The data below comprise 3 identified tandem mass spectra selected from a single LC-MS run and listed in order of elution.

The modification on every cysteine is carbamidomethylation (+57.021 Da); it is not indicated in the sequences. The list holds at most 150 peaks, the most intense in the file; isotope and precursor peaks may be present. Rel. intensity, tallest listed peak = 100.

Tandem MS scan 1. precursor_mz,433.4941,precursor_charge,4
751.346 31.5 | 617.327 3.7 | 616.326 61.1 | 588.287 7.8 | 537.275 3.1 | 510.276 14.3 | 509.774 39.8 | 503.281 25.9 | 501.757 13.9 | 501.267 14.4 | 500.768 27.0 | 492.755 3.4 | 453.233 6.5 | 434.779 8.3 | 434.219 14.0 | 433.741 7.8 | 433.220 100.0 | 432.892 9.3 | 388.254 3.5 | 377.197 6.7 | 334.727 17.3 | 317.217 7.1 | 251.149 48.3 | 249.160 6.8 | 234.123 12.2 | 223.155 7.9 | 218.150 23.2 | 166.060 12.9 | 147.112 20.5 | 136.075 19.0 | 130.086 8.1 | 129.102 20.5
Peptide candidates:
#1 EHRKPEQLPLDAVAK, confident, 99%
Mass error: -0.1 ppm | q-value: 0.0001 | Protein match: Periplasmic chaperone PpiD (PP_2304, Q88KI6) | Protein positions: 471-485 | Neutral mass: 1729.947 Da | Order not fixed by the main ion series: E1-Q7, P9-L10
Explained peaks:
- 129.102: y1-H2O
- 130.086: y1-NH3
- 147.112: y1
- 218.150: y2
- 317.217: y3
- 388.254: y4
- 453.233: b7++
- 500.768: b8-H2O++
- 501.267: b8-H2O++ M+1
- 503.281: y5
- 509.774: b8++
- 510.276: b8++ M+1

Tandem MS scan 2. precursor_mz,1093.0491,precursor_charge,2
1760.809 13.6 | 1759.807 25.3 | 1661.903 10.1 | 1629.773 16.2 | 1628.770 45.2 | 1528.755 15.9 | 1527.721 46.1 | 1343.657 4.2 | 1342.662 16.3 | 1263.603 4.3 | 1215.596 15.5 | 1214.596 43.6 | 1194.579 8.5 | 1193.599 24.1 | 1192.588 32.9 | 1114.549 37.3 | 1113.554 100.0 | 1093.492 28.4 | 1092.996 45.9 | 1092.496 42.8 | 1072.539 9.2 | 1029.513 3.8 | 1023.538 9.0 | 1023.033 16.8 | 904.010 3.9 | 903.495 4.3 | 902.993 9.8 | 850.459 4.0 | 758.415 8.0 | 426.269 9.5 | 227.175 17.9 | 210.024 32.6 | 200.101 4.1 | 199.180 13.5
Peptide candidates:
#1 LLAQMTGQQTPEEAREAAAVA, probable, 90%
Mass error: -0.4 ppm | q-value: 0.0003 | Protein match: Acetyl-coenzyme A carboxylase carboxyl transferase subunit beta (accD, Q88LD9) | Protein positions: 277-297 | Neutral mass: 2184.084 Da | Order not fixed by the main ion series: A3-Q4, G7-Q8, P11-E13, A14-A21
Explained peaks:
- 199.180: a2
- 200.101: AQ internal
- 227.175: b2
- 426.269: b4
- 758.415: y8
- 1072.539: b10
- 1113.554: y11
- 1114.549: y11 M+1
- 1214.596: y12
- 1215.596: y12 M+1
- 1342.662: y13
- 1343.657: y13 M+1
- 1527.721: y15
- 1628.770: y16
- 1629.773: y16 M+1
- 1759.807: y17
- 1760.809: y17 M+1

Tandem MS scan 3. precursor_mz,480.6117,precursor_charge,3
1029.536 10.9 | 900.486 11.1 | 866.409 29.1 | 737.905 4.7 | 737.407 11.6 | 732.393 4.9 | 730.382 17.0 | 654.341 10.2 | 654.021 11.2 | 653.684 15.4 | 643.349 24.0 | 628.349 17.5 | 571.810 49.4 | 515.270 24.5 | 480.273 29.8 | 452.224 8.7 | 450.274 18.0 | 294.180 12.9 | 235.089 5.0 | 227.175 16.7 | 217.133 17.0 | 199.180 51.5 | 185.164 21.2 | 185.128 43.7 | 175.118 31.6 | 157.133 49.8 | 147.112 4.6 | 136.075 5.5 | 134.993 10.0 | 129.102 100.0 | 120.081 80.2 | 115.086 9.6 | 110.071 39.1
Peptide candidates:
#1 IAILEGLSPKENR, confident, 99%
Mass error: -0.8 ppm | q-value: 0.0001 | Protein match: tRNA-dihydrouridine(20/20a) synthase (dusA, Q88KX0) | Protein positions: 181-193 | Neutral mass: 1438.813 Da | Order not fixed by the main ion series: I1-A2, G6-L7, P9-N12
Explained peaks:
- 157.133: a2
- 175.118: y1
- 185.128: b2
- 515.270: y9++
- 571.810: y10++
- 628.349: y11++
- 643.349: y5
- 730.382: y6
- 900.486: y8
- 1029.536: y9

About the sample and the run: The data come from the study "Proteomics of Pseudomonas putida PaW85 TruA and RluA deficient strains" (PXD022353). Organism of origin: Pseudomonas putida KT2440. The sample: strain: PaW85 (KT2440 isogenic); material: whole cells; genotype: rluA deletion; medium: M9 glucose + casamino acids; time: mid-log phase. The proteins were cleaved with trypsin. Spectra were acquired on LTQ Orbitrap XL.